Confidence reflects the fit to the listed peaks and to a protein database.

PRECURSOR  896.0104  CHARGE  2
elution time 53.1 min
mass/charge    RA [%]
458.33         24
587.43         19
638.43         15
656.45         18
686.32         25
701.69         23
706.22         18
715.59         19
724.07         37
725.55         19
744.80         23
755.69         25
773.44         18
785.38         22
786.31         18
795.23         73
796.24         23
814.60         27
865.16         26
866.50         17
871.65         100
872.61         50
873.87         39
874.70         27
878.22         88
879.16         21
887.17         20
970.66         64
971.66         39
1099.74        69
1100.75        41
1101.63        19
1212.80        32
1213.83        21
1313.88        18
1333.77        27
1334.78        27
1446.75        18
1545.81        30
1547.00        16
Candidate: TTTSSTLEVGKVELVVK
Match confidence: 0.99
Error: +1.4 ppm; Explained intensity: 63%; Measured neutral mass: 1790.006 Da
Matched peaks: 458.33 y(4), 587.43 y(5), 724.07 b(14)++, 744.80 y(14)++, 773.44 b(15)++, 795.23 y(15)++, 814.60 y(7), 871.65 y(8), 872.61 y(8) M+1, 887.17 precursor-H2O++, 970.66 y(9), 971.66 y(9) M+1, 1099.74 y(10), 1100.75 y(10) M+1, 1212.80 y(11), 1213.83 y(11) M+1, 1313.88 y(12), 1333.77 b(13), 1334.78 b(13) M+1, 1446.75 b(14), 1545.81 b(15), 1547.00 b(15) M+1

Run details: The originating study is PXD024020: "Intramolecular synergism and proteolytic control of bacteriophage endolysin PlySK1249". The study's record names Streptococcus agalactiae FSL S3-026 and Streptococcus dysgalactiae subsp. equisimilis SK1249. Proteins were cut into peptides with trypsin. The fragment scans are low resolution (about ±0.5 m/z).